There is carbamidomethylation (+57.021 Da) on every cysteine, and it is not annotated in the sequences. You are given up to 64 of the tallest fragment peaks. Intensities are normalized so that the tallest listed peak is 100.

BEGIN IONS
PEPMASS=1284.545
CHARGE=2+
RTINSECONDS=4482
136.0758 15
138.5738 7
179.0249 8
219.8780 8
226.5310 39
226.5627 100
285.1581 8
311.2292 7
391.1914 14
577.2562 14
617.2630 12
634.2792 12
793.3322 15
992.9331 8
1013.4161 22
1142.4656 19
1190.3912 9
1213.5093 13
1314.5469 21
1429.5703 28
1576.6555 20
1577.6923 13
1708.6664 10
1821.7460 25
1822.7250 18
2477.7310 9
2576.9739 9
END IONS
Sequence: VAYENGINMFDTAEGYSEGESER
How sure: 99%
Mods: none | Calculated mass: 2567.0758 Da | Explained intensity: 49% | Bonds covered: 11 of 22 | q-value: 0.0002 | Order not shown by the fragments: V1-N5, N8-M9, G15-Y16, S17-E20, S21-R23
Labelled peaks:
- 136.0758: Imm-Y
- 285.1581: int NGI
- 391.1914: y3+
- 577.2562: b5+
- 617.2630: b6-NH3+
- 634.2792: b6+
- 793.3322: y7+
- 1013.4161: y9+
- 1142.4656: y10+
- 1213.5093: y11+
- 1314.5469: y12+
- 1429.5703: y13+
- 1576.6555: y14+
- 1821.7460: y16+

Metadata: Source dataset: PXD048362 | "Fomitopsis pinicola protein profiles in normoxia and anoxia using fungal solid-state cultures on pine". The sample comes from Fomitopsis pinicola. The protein sample was treated with trypsin for digestion. Instrument | Orbitrap Exploris 480.